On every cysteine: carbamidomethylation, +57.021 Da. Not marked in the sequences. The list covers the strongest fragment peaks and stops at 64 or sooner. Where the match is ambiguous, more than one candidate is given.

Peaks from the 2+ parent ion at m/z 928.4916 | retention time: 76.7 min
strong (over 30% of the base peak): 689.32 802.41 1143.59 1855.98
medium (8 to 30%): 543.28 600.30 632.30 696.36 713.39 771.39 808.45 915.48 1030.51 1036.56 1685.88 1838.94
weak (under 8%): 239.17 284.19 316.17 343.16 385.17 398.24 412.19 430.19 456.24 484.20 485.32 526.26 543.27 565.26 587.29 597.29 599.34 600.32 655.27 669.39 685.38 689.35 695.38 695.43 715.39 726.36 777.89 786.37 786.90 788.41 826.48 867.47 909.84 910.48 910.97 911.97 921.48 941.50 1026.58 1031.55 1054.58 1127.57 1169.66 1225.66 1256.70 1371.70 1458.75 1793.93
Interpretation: AVLNSDILDIIGNENQK
Estimated probability: 99%
Other candidates: -
Modified residues: none; Chemical formula: C79H134N22O29; Calculated monoisotopic mass: 1854.9687 Da; Mass error: -0.0 ppm; Bonds covered: 11 of 16; Protein's organism: Flavobacterium johnsoniae; Neutral mass: 1854.969 Da
Ion assignments: 284.19 [b3], 398.24 [b4], 430.19 [internal LNSD], 600.30 [b6], 632.30 [y5], 689.32 [y6], 695.38 [b7-H2O], 696.36 [b7-NH3], 713.39 [b7], 777.89 [y14-H2O++], 786.90 [y14++], 802.41 [y7], 808.45 [b8-H2O], 826.48 [b8], 915.48 [y8], 941.50 [b9], 1026.58 [a10], 1030.51 [y9], 1036.56 [b10-H2O], 1054.58 [b10], 1143.59 [y10], 1256.70 [y11], 1371.70 [y12], 1458.75 [y13], 1685.88 [y15], 1855.98 [precursor]

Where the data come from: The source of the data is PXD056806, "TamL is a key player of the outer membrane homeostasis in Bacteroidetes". The sample analysed here came from Flavobacterium johnsoniae. Conditions of this sample: medium: CYE medium. The proteins were cleaved with trypsin. MS/MS acquired on timsTOF Pro.